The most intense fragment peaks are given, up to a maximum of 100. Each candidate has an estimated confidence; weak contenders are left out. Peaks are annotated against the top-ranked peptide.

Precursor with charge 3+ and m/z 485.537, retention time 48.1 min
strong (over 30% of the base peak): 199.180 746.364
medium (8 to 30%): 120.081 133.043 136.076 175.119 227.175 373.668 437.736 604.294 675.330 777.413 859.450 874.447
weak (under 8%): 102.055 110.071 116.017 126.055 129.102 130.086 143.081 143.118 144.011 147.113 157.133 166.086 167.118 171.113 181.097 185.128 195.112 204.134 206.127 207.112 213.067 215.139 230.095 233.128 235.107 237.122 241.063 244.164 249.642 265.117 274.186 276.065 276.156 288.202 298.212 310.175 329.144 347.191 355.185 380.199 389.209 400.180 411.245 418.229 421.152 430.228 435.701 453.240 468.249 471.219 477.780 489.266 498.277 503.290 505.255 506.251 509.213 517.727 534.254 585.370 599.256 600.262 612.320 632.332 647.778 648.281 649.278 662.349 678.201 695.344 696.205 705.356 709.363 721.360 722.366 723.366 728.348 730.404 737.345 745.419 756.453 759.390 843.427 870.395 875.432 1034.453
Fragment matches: 110.071 immonium H, 120.081 immonium F, 133.043 a(1), 136.076 immonium Y, 175.119 y(1), 206.127 y(3)^2+, 230.095 a(2), 249.642 y(4)^2+, 274.186 y(2), 380.199 y(6)^2+, 411.245 y(3), 421.152 b(3), 498.277 y(4), 509.213 y(8)-17^2+, 517.727 y(8)^2+, 599.256 y(9)^2+, 612.320 y(5), 647.778 y(10)^2+, 648.281 y(10)^2+ M+1, 678.201 b(5)-18, 696.205 b(5), 759.390 y(6), 1034.453 y(8)
Best match: C(+57.02)PYC(+57.02)DFNSHVR - secure
PTMs: carbamidomethylation on C1 and carbamidomethylation on C4 | Formula: C61H87N19O19S2 | Theoretical neutral mass: 1453.5867 Da | Intensity explained: 18% | Observed mass: 1453.589 Da | Order not shown by the fragments: C4-D5

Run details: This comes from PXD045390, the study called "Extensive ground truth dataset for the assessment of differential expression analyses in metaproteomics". Digestion protease: trypsin. Note that the data were acquired on Orbitrap Exploris 480 with HCD fragmentation.